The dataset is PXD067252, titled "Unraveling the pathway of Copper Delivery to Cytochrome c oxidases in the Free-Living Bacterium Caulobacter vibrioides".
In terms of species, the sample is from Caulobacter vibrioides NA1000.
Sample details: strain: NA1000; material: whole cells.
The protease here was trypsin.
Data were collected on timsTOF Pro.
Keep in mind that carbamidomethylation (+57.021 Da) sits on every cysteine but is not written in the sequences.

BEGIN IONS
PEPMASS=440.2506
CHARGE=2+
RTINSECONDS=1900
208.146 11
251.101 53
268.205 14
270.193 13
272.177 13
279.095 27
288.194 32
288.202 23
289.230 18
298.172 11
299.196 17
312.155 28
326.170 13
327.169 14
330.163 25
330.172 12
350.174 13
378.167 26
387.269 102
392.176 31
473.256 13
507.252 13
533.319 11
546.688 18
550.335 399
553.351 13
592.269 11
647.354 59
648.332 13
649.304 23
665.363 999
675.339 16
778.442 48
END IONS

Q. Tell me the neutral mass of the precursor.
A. Taking the proton mass 1.00728 off the m/z and then multiplying by 2 gives 878.487 Da.

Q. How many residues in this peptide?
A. 7 residues in total.

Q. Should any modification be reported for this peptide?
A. Negative.

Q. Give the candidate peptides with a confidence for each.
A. TLDYVLR
Assignment confidence: 0.99

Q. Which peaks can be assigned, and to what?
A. int(DY-CO) (251.101); y(2)-H2O (270.193); int(DY) (279.095); y(2) (288.202); b(3)-H2O (312.155); b(3) (330.163); int(DYV) (378.167); y(3) (387.269); y(4) (550.335); y(5)-H2O (647.354); y(5)-NH3 (648.332); y(5) (665.363); y(6) (778.442)

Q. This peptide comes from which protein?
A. Outer membrane protein assembly factor BamA (bamA, A0A0H3C9L0), residues 376 to 382.